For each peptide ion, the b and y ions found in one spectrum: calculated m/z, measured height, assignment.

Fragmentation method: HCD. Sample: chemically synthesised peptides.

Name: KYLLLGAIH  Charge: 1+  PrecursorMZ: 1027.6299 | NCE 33
• 156.077	899 [y1]
• 269.161	220 [y2]
• 292.166	70 [b2]
• 340.198	110 [y3]
• 397.219	460 [y4]
• 405.250	250 [b3]
• 510.303	340 [y5]
• 518.334	390 [b4]
• 623.388	140 [y6]
• 631.418	280 [b5]
• 688.439	120 [b6]
• 736.472	50 [y7]
• 759.476	999 [b7]
• 872.560	559 [b8]

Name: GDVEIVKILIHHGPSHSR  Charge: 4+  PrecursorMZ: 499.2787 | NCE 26
• 173.056	150 [b2]
• 262.151	20 [y2]
• 272.124	80 [b3]
• 305.483	20 [y8^3+]
• 320.662	40 [y6^2+]
• 380.872	30 [y10^3+]
• 389.191	250 [y7^2+]
• 401.167	60 [b4]
• 418.567	20 [y11^3+]
• 457.721	120 [y8^2+]
• 461.265	120 [y12^3+]
• 486.242	20 [y4]
• 494.288	220 [y13^3+]
• 514.251	210 [b5]
• 531.983	450 [y14^3+]
• 570.805	220 [y10^2+]
• 574.997	979 [y15^3+]
• 583.295	70 [y5]
• 608.020	999 [y16^3+]
• 613.319	40 [b6]
• 627.347	240 [y11^2+]
• 640.316	180 [y6]
• 646.362	100 [y17^3+]
• 691.394	180 [y12^2+]
• 740.928	110 [y13^2+]
• 741.414	100 [b7]
• 777.375	70 [y7]
• 797.470	60 [y14^2+]
• 854.498	50 [b8]
• 967.582	20 [b9]

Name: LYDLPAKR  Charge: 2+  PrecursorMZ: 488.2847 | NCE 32
• 175.119	200 [y1]
• 236.156	40 [y4^2+]
• 277.155	120 [b2]
• 292.698	40 [y5^2+]
• 350.211	30 [y6^2+]
• 374.251	30 [y3]
• 392.182	410 [b3]
• 431.743	160 [y7^2+]
• 471.304	809 [y4]
• 584.388	470 [y5]
• 699.415	999 [y6]
• 862.478	290 [y7]

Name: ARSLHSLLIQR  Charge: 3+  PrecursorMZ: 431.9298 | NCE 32
• 158.092	40 [b3^2+]
• 175.119	360 [y1]
• 283.164	699 [b5^2+]
• 303.178	210 [y2]
• 315.178	140 [b3]
• 326.680	729 [b6^2+]
• 383.222	150 [b7^2+]
• 416.262	629 [y3]
• 428.262	609 [b4]
• 433.764	30 [y7^2+]
• 439.764	50 [b8^2+]
• 529.346	999 [y4]
• 565.320	240 [b5]
• 642.430	410 [y5]
• 652.353	110 [b6]
• 729.462	589 [y6]
• 765.437	50 [b7]